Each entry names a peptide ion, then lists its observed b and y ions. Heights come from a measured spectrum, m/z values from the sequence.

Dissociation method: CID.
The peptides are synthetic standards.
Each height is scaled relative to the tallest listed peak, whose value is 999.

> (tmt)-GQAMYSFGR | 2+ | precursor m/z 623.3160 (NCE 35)
175.119	20 (y1),
232.140	50 (y2),
233.624	20 (y4++),
287.192	220 (b1),
315.156	30 (y5++),
379.209	170 (y3),
415.250	460 (b2),
416.195	80 (y7++),
466.241	240 (y4),
486.287	729 (b3),
617.328	579 (b4),
629.304	190 (y5),
760.345	290 (y6),
780.391	999 (b5),
831.382	549 (y7),
867.423	939 (b6),
959.440	220 (y8),
1014.492	370 (b7),
1071.513	569 (b8)

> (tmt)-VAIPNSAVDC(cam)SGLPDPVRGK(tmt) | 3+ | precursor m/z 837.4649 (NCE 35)
329.239	130 (b1),
344.737	10 (y4++),
376.276	70 (y1),
393.263	529 (y5++),
400.276	290 (b2),
433.297	70 (y2),
499.303	50 (y7++),
513.360	340 (b3),
584.356	60 (y9++),
589.398	40 (y3),
610.413	10 (b4),
627.872	80 (y10++),
707.887	529 (y11++),
724.456	30 (b5),
765.401	50 (y12++),
785.519	370 (y5),
811.488	40 (b6),
814.935	60 (y13++),
850.454	10 (y14++),
882.525	50 (b7),
893.970	20 (y15++),
900.546	20 (y6),
950.991	40 (y16++),
981.593	80 (b8),
997.599	140 (y7),
999.517	999 (y17++),
1039.549	30 (b18++),
1056.059	100 (y18++),
1068.059	10 (b19++),
1091.578	230 (y19++),
1096.620	160 (b9),
1167.705	40 (y9),
1254.737	10 (y10),
1256.651	10 (b10),
1400.704	10 (b12),
1414.767	30 (y11),
1513.788	30 (b13),
1529.794	20 (y12),
1725.868	110 (b15)

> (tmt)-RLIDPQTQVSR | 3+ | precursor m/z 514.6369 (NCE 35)
175.119	20 (y1),
306.723	10 (b3++),
364.237	999 (b4++),
591.346	10 (b8++),
640.880	10 (b9++),
684.396	10 (b10++),
815.437	340 (y7)

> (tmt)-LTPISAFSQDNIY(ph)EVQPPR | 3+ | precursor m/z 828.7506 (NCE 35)
249.145	12 (y4++),
272.172	12 (y2),
343.254	198 (b1),
363.201	23 (y6++),
369.224	999 (y3),
444.302	139 (b2),
497.283	256 (y4),
541.355	70 (b3),
596.352	116 (y5),
598.279	105 (y9++),
654.439	349 (b4),
655.792	139 (y10++),
719.822	174 (y11++),
725.394	209 (y6),
741.471	209 (b5),
763.338	302 (y12++),
812.508	662 (b6),
836.872	35 (y13++),
872.391	128 (y14++),
915.907	70 (y15++),
959.576	395 (b7),
968.424	500 (y7),
972.449	35 (y16++),
1020.975	46 (y17++),
1046.608	105 (b8),
1071.499	163 (y18++),
1081.508	105 (y8),
1174.667	209 (b9),
1195.551	70 (y9),
1289.694	58 (b10),
1310.578	70 (y10),
1403.737	70 (b11),
1438.636	12 (y11),
1516.821	128 (b12),
1525.668	12 (y12),
1672.737	23 (y13),
1759.851	35 (b13)

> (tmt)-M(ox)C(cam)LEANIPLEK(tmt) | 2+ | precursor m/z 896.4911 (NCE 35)
376.276	176 (y1),
377.206	59 (b1),
505.318	59 (y2),
715.455	999 (y4),
779.363	118 (b4),
828.539	118 (y5),
850.400	59 (b5),
942.582	118 (y6),
964.443	118 (b6),
1013.619	411 (y7),
1077.527	411 (b7),
1142.662	59 (y8),
1416.706	118 (b10)

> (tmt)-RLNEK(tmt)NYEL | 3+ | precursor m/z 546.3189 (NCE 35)
193.639	62 (b1++),
250.181	62 (b2++),
307.203	94 (b3++),
371.724	125 (b4++),
448.258	62 (y5++),
607.375	219 (b6++),
688.906	187 (b7++),
742.441	999 (b4),
753.427	312 (b8++),
895.509	94 (y5)

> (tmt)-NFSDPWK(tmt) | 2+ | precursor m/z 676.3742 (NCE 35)
344.213	40 (b1),
376.276	100 (y1),
491.282	40 (b2),
562.355	20 (y2),
578.314	40 (b3),
659.408	959 (y3),
693.341	999 (b4),
774.435	20 (y4),
861.467	30 (y5),
976.473	20 (b6),
1008.535	30 (y6)

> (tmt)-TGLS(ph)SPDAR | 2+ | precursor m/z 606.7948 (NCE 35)
175.119	20 (y1),
229.622	40 (y4++),
246.156	999 (y2),
331.218	20 (b1),
361.183	10 (y3),
388.239	10 (b2),
458.236	70 (y4),
501.323	40 (b3),
545.268	270 (y5),
668.322	30 (b4),
712.266	10 (y6),
755.354	20 (b5),
852.407	30 (b6),
967.434	420 (b7),
1038.471	20 (b8)

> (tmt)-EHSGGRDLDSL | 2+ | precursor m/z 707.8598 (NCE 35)
359.213	60 (b1),
427.228	20 (b6++),
484.741	180 (b7++),
496.272	40 (b2),
528.757	10 (y10++),
541.283	30 (b8++),
583.304	30 (b3),
598.797	999 (b9++),
640.325	10 (b4),
642.312	150 (b10++),
697.347	10 (b5),
832.416	30 (y8),
919.448	40 (y9),
1056.507	80 (y10)

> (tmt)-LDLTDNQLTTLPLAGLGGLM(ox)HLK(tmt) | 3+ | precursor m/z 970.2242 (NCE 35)
343.254	46 (b1),
376.276	302 (y1),
443.773	23 (y5++),
458.281	232 (b2),
472.283	70 (y6++),
489.360	209 (y2),
500.794	116 (y7++),
557.336	93 (y8++),
571.365	651 (b3),
585.847	163 (y9++),
621.366	116 (y10++),
626.419	279 (y3),
672.413	302 (b4),
726.434	651 (y12++),
773.454	163 (y4),
782.976	93 (y13++),
787.440	488 (b5),
833.500	70 (y14++),
884.024	70 (y15++),
886.538	70 (y5),
901.483	163 (b6),
940.566	70 (y16++),
943.560	372 (y6),
1000.581	511 (y7),
1029.541	674 (b7),
1061.616	256 (y18++),
1113.665	116 (y8),
1119.130	23 (y19++),
1142.625	325 (b8),
1169.654	70 (y20++),
1170.687	581 (y9),
1210.656	139 (b21++),
1226.196	139 (y21++),
1241.724	186 (y10),
1243.673	186 (b9),
1267.198	325 (b22++),
1283.709	70 (y22++),
1344.721	163 (b10),
1354.808	70 (y11),
1451.861	999 (y12),
1457.805	511 (b11),
1564.945	46 (y13),
1667.942	46 (b13),
1738.979	46 (b14),
1909.084	46 (b16)

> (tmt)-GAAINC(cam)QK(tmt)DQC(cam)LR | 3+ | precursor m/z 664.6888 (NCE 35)
287.192	20 (b1),
358.229	30 (b2),
429.266	70 (b3),
448.234	20 (y3),
524.792	20 (y6++),
542.350	70 (b4),
576.292	440 (y4),
588.821	30 (y7++),
651.374	100 (b8++),
656.393	70 (b5),
691.319	30 (y5),
708.887	999 (b9++),
725.858	20 (y9++),
772.916	40 (b10++),
782.400	30 (y10++),
816.424	20 (b6),
817.919	20 (y11++),
852.932	110 (b11++),
909.474	180 (b12++)